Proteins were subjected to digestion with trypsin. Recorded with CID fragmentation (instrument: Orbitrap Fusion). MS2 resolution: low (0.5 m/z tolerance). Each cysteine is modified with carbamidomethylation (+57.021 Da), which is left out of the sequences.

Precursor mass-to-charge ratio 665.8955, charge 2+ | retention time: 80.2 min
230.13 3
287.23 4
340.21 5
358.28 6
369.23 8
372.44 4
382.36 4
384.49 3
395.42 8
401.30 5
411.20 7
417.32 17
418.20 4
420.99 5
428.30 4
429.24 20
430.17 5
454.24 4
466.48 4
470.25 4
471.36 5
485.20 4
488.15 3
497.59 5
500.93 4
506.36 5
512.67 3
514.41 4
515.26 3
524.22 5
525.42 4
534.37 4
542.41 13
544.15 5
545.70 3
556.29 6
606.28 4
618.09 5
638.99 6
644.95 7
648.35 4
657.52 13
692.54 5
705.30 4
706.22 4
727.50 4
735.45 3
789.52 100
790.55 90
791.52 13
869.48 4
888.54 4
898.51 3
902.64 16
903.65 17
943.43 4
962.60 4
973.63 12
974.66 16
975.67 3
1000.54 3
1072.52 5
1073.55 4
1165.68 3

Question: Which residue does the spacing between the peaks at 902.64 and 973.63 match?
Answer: The two peaks differ by 70.99; this matches alanine (A), residue mass 71.04.

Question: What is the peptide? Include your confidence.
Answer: AASGAAIPPLIPPR (prob. 99%)

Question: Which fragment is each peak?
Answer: y3 = 369.23; y6 = 692.54; y7 = 789.52; y8 = 902.64; y9 = 973.63; b3 = 230.13; b4 = 287.23; b5 = 358.28; b6 = 429.24; b7 = 542.41; b11 = 962.60; b5-H2O = 340.21; b6-H2O = 411.20; b7-H2O = 524.22; a6 = 401.30; b6 isotope = 430.17

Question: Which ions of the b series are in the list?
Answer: b3, b4, b5, b6, b7 and b11.